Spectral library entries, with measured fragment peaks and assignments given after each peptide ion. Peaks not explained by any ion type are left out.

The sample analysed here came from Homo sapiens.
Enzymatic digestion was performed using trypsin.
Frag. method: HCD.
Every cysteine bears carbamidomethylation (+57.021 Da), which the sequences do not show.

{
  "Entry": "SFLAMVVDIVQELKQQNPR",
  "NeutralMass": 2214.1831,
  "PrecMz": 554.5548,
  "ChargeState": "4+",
  "msms": [[120.082, 130, "immonium F"], [201.125, 265, "internal DI-CO"], [207.113, 833, "a2"], [215.104, 136, "internal VD"], [228.135, 81, "internal VQ"], [229.119, 256, "internal DI"], [235.109, 482, "b2"], [258.109, 108, "internal QE"], [272.172, 375, "y2"], [316.170, 86, "internal LAM"], [328.188, 112, "internal VDI"], [330.181, 120, "b3-H2O"], [348.191, 341, "b3"], [385.718, 106, "y6²⁺"], [386.214, 254, "y3"], [401.219, 258, "b4-H2O"], [419.228, 451, "b4"], [427.257, 73, "internal VVDI"], [442.259, 109, "y7²⁺"], [497.779, 79, "y8-H2O²⁺"], [498.272, 95, "y8-NH3²⁺"], [506.782, 243, "y8²⁺"], [514.275, 350, "y4"], [532.259, 270, "b5-H2O"], [550.271, 335, "b5"], [561.804, 350, "y9-H2O²⁺"], [562.300, 678, "y9-NH3²⁺"], [570.813, 468, "y9²⁺"], [620.346, 904, "y10²⁺"], [631.327, 152, "b6-H2O"], [642.333, 619, "y5"], [649.343, 279, "b6"], [676.890, 294, "y11²⁺"], [677.391, 413, "y11²⁺ M+1"], [734.401, 1000, "y12²⁺"], [770.428, 382, "y6"], [783.939, 417, "y13²⁺"], [863.429, 98, "b8"], [883.511, 466, "y7"], [1012.556, 264, "y8"], [1140.625, 146, "y9"]]
}
Confidence: almost certain, 99%

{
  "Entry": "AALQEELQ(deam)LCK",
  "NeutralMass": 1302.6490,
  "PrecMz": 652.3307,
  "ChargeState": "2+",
  "msms": [[115.087, 235, "a2"], [129.103, 247, "y1-H2O"], [130.087, 190, "y1-NH3"], [133.044, 67, "immonium C(cam)"], [143.082, 353, "b2"], [147.113, 331, "y1"], [157.134, 112, "internal AL-CO"], [185.129, 86, "internal AL"], [225.124, 136, "internal EL-H2O"], [240.098, 40, "internal QE-H2O"], [242.150, 552, "internal LQ"], [243.135, 108, "internal EL"], [256.166, 250, "b3"], [258.110, 96, "internal QE"], [307.144, 506, "y2"], [384.225, 98, "b4"], [420.229, 410, "y3"], [513.269, 92, "b5"], [531.263, 93, "y4-H2O"], [549.273, 313, "y4"], [662.356, 302, "y5"], [755.394, 40, "b7"], [773.393, 130, "y6-H2O"], [791.396, 360, "y6"], [902.427, 143, "y7-H2O"], [920.441, 1000, "y7"], [1030.486, 137, "y8-H2O"], [1031.477, 489, "y8-NH3"], [1048.498, 367, "y8"], [1161.589, 86, "y9"], [1162.592, 107, "y9 M+1"]]
}
Confidence: almost certain, 99%